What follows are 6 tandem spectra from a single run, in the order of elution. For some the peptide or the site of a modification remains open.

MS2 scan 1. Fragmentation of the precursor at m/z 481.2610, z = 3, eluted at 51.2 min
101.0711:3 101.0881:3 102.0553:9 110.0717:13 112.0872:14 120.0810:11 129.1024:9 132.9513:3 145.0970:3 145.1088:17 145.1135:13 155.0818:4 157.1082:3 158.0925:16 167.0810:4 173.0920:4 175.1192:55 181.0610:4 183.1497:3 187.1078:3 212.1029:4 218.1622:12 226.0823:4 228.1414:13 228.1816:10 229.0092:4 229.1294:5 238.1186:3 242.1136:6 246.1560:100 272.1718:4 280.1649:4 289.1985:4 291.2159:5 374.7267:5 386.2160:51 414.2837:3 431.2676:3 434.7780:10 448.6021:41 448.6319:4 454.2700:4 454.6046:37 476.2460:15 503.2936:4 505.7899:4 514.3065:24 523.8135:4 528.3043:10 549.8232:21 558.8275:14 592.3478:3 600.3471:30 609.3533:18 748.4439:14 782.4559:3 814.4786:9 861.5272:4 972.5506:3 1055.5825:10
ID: (+144.10)-TAS(+79.97)PLK(+144.10)TEAR
Conf.: strong
Close rivals: (+144.10)-T(+79.97)ASPLK(+144.10)TEAR - very weak
The fragments leave the site open.
What each peak is, taking the likeliest candidate:
175.1192: y1
476.2460: y4
748.4439: y5
374.7267: y5++
861.5272: y6
431.2676: y6++
246.1560: b1
157.1082: y1-H2O
158.0925: y1-NH3
229.1294: y2-NH3
514.3065: y8-H3PO4++
386.2160: b3-H3PO4
434.7780: b6-H3PO4++
549.8232: b8-H3PO4++
218.1622: a1
289.1985: a2
448.6021: prec-H3PO4+++
503.2936: int K(+144.10)TE
102.0553: immonium E
112.0872: immonium R-NH3
145.1088: intact tag

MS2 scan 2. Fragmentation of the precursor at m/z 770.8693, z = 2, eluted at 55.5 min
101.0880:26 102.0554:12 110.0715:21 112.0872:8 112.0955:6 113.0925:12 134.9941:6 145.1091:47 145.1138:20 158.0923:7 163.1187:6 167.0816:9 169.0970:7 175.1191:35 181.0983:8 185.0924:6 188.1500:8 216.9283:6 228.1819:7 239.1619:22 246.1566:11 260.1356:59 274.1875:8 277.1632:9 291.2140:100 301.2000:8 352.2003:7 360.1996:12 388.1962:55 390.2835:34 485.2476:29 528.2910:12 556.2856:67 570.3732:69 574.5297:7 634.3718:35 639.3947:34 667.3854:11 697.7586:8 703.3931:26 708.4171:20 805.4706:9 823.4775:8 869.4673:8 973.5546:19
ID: (+144.10)-DQPAPSS(+79.97)PM(+15.99)VK(+144.10)
Conf.: strong
What each peak is:
291.2140: y1
390.2835: y2
634.3718: y4
260.1356: b1
388.1962: b2
485.2476: b3
556.2856: b4
274.1875: y1-NH3
570.3732: y4-CH4SO
703.3931: y5-H3PO4
352.2003: y5-H3PO4++
528.2910: y9-H3PO4++
360.1996: a2
167.0816: int PS-H2O
169.0970: int PA
185.0924: int PS
145.1091: intact tag

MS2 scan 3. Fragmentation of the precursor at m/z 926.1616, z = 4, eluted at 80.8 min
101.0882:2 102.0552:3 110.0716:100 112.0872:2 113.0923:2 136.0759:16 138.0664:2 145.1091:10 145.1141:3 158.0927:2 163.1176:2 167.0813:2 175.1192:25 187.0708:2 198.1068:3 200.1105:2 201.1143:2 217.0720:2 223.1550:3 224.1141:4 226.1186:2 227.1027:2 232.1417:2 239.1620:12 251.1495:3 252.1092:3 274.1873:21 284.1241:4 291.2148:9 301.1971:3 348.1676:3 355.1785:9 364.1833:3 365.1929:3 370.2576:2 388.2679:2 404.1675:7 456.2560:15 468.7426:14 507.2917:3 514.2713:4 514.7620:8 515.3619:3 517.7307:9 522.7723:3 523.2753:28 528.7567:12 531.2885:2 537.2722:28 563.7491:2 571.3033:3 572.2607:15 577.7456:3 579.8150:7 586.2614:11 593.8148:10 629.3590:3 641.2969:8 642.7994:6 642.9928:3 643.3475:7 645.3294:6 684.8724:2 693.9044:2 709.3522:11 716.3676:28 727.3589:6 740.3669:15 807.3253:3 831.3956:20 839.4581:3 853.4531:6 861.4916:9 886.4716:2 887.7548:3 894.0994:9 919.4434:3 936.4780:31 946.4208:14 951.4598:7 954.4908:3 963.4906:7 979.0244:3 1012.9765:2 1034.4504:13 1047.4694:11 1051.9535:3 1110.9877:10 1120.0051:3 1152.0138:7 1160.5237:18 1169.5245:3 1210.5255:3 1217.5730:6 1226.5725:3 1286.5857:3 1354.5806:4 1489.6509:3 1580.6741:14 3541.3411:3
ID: (+144.10)-RHS(+79.97)SDINHLVTQGRES(+79.97)PEGSYTDDANQEVR
Conf.: moderate
Close rivals: (+144.10)-RHSS(+79.97)DINHLVTQGRES(+79.97)PEGSYTDDANQEVR - very weak; (+144.10)-RHS(+79.97)SDINHLVT(+79.97)QGRESPEGSYTDDANQEVR - very weak
The fragments leave the site open.
What each peak is, taking the likeliest candidate:
175.1192: y1
274.1873: y2
531.2885: y4
645.3294: y5
716.3676: y6
831.3956: y7
946.4208: y8
1047.4694: y9
1210.5255: y10
1354.5806: y12
1580.6741: y14
807.3253: b5
404.1675: b5++
1034.4504: b7
517.7307: b7++
586.2614: b8++
642.7994: b9++
158.0927: y1-NH3
1110.9877: y20-H3PO4++
1160.5237: y21-H3PO4++
507.2917: b3-H3PO4
709.3522: b5-H3PO4
355.1785: b5-H3PO4++
936.4780: b7-H3PO4
468.7426: b7-H3PO4++
537.2722: b8-H3PO4++
577.7456: b8-NH3++
593.8148: b9-H3PO4++
643.3475: b10-H3PO4++
187.0708: int EG
223.1550: int HL-CO
224.1141: int NH-CO
227.1027: int PE
251.1495: int HL
252.1092: int NH
284.1241: int PEG
365.1929: int INH
102.0552: immonium E
110.0716: immonium H
112.0872: immonium R-NH3
136.0759: immonium Y
145.1091: intact tag

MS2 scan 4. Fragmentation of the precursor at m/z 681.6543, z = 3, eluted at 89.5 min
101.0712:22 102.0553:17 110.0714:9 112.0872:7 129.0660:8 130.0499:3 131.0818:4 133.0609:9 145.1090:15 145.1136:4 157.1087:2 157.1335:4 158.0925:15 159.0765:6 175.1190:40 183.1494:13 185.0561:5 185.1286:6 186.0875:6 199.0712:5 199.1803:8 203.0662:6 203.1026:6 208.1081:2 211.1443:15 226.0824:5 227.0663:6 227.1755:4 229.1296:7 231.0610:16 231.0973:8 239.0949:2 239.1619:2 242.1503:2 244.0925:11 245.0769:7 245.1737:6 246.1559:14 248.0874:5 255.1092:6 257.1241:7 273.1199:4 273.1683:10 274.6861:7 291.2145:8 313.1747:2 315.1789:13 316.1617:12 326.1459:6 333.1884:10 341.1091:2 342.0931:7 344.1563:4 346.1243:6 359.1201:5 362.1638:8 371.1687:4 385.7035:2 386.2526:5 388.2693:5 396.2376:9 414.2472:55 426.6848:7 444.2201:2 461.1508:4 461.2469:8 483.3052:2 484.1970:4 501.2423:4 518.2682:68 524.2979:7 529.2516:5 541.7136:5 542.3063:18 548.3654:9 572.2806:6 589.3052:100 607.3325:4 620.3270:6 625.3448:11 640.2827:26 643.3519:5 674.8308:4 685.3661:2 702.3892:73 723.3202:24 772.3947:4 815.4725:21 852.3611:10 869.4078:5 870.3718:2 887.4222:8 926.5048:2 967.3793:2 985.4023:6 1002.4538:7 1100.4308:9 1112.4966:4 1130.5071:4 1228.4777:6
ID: (+144.10)-TS(+79.97)VQTEDDQLIAGQSAR
Conf.: weak
Close rivals: (+144.10)-T(+79.97)SVQTEDDQLIAGQSAR - weak
The fragments leave the site open.
What each peak is, taking the likeliest candidate:
175.1190: y1
333.1884: y3
461.2469: y4
518.2682: y5
589.3052: y6
702.3892: y7
815.4725: y8
246.1559: b1
640.2827: b4
870.3718: b6
985.4023: b7
1100.4308: b8
1228.4777: b9
157.1087: y1-H2O
158.0925: y1-NH3
229.1296: y2-NH3
316.1617: y3-NH3
444.2201: y4-NH3
501.2423: y5-NH3
572.2806: y6-NH3
685.3661: y7-NH3
926.5048: y9-NH3
315.1789: b2-H3PO4
414.2472: b3-H3PO4
542.3063: b4-H3PO4
643.3519: b5-H3PO4
723.3202: b5-H2O
772.3947: b6-H3PO4
852.3611: b6-H2O
887.4222: b7-H3PO4
1002.4538: b8-H3PO4
1130.5071: b9-H3PO4
129.0660: int AG
131.0818: int SA-CO
157.1335: int IA-CO
159.0765: int SA
185.1286: int IA
186.0875: int GQ
199.1803: int LI-CO
203.0662: int DD-CO
203.1026: int TE-CO
227.0663: int ED-H2O
227.1755: int LI
231.0610: int DD
231.0973: int TE
242.1503: int QL
244.0925: int DQ
245.0769: int ED
255.1092: int GQS-H2O
257.1241: int AGQ
273.1199: int GQS
344.1563: int AGQS
346.1243: int TED
359.1201: int DDQ
461.1508: int TEDD
101.0712: immonium Q
102.0553: immonium E
112.0872: immonium R-NH3
145.1090: intact tag

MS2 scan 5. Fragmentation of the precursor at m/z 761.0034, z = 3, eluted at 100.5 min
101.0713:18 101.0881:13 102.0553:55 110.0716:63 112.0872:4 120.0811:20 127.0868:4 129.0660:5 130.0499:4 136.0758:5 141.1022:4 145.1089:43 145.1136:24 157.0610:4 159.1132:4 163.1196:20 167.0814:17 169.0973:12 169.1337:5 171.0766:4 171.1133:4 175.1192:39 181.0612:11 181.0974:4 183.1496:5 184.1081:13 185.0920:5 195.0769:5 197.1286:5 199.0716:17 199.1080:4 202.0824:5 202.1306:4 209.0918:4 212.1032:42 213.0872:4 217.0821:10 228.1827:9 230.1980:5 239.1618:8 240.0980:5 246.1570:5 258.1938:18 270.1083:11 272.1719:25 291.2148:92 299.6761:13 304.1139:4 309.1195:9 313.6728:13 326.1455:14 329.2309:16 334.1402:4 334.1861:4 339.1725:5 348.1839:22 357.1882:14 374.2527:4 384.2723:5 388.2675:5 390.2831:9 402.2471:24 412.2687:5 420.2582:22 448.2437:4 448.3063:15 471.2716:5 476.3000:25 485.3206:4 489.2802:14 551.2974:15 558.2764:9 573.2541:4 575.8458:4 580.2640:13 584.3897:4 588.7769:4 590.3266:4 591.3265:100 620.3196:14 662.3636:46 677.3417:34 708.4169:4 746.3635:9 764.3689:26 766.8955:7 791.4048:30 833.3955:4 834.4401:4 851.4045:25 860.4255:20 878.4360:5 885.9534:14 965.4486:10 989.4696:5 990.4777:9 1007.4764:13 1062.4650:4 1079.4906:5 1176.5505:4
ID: (+144.10)-IAFDAESEPNNSSGS(+79.97)MEK(+144.10)
Conf.: very strong
What each peak is:
291.2148: y1
420.2582: y2
551.2974: y3
258.1938: b1
329.2309: b2
476.3000: b3
591.3265: b4
662.3636: b5
791.4048: b6
878.4360: b7
1007.4764: b8
402.2471: y2-H2O
620.3196: y4-H3PO4
677.3417: y5-H3PO4
339.1725: y5-H3PO4++
764.3689: y6-H3PO4
851.4045: y7-H3PO4
965.4486: y8-H3PO4
1079.4906: y9-H3PO4
1176.5505: y10-H3PO4
588.7769: y10-H3PO4++
860.4255: b7-H2O
989.4696: b8-H2O
230.1980: a1
448.3063: a3
184.1081: int PN-CO
199.0716: int ES-H2O
202.0824: int NS
212.1032: int PN
217.0821: int ES
326.1455: int PNN
334.1402: int AFD
102.0553: immonium E
120.0811: immonium F
145.1089: intact tag

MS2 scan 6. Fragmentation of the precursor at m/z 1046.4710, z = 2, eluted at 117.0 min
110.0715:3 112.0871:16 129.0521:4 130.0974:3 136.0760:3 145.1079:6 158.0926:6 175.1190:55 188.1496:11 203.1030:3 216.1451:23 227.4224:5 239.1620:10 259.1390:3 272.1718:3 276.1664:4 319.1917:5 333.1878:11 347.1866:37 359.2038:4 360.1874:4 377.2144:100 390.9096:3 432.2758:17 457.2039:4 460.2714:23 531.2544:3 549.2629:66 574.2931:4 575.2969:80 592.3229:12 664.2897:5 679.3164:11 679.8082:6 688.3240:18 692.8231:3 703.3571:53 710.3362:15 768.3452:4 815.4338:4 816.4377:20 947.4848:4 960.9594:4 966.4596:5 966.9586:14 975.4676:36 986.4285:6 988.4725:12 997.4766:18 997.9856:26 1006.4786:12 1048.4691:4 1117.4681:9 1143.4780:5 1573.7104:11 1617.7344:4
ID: (+144.10)-AMLDQLMGTS(+79.97)RDGDTTR
Conf.: weak
Close rivals: (+144.10)-AMLDQLMGT(+79.97)SRDGDTTR - weak
The fragments leave the site open.
What each peak is, taking the likeliest candidate:
175.1190: y1
276.1664: y2
377.2144: y3
549.2629: y5
664.2897: y6
216.1451: b1
347.1866: b2
460.2714: b3
575.2969: b4
703.3571: b5
816.4377: b6
947.4848: b7
158.0926: y1-NH3
259.1390: y2-NH3
359.2038: y3-H2O
360.1874: y3-NH3
531.2544: y5-H2O
710.3362: y13-H3PO4++
1617.7344: b14-H3PO4
188.1496: a1
319.1917: a2
432.2758: a3
997.4766: prec-H3PO4++
203.1030: int TT
112.0871: immonium R-NH3
145.1079: intact tag
997.9856: prec-H3PO4++ iso1

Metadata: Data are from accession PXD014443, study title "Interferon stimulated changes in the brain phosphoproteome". Sample organism: Mus musculus. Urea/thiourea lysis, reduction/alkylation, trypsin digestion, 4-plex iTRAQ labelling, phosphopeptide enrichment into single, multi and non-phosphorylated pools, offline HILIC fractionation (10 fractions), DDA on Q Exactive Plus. The sample: material: primary astrocytes; extract: singly phosphorylated peptides; fraction: 2. Enzyme used for proteolysis: trypsin.